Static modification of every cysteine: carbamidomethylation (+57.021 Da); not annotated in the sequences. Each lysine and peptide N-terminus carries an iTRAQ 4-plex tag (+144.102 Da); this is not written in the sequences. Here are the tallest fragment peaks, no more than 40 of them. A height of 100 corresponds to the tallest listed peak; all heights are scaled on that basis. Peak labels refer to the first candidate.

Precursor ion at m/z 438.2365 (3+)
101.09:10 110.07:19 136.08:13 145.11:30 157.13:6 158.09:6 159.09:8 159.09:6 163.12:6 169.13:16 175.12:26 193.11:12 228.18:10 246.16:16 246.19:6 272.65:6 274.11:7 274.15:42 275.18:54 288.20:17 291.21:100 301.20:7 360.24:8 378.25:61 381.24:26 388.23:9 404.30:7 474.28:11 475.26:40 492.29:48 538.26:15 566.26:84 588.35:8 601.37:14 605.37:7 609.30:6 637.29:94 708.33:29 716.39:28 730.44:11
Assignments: 291.21 (y1), 637.29 (b4), 566.26 (b3), 378.25 (y2), 492.29 (y3), 274.15 (b1), 475.26 (y3-17), 145.11 (tag ion), 708.33 (b5), 246.16 (a1), 538.26 (a3), 136.08 (Imm-Y), 474.28 (y3-18), 588.35 (y4-17), 360.24 (y2-18), 605.37 (y4), 609.30 (a4)
Peptide call: EYEAALNSK [almost certain]
Modifications: only the fixed ones
Formula: C52[13C]6H93N13[15N]2O19
Matched intensity: 66%
Taxon: Mus musculus
Order not shown by the fragments: Y2-E3

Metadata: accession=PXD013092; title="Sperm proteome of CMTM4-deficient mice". The sample was sourced from Mus musculus. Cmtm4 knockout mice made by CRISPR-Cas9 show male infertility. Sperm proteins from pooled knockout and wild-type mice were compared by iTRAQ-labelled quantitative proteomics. Experimental condition: material: sperm; itraq mix: Cmtm4 knockout and wild type. Proteins were digested with trypsin. Which instrument? Q Exactive.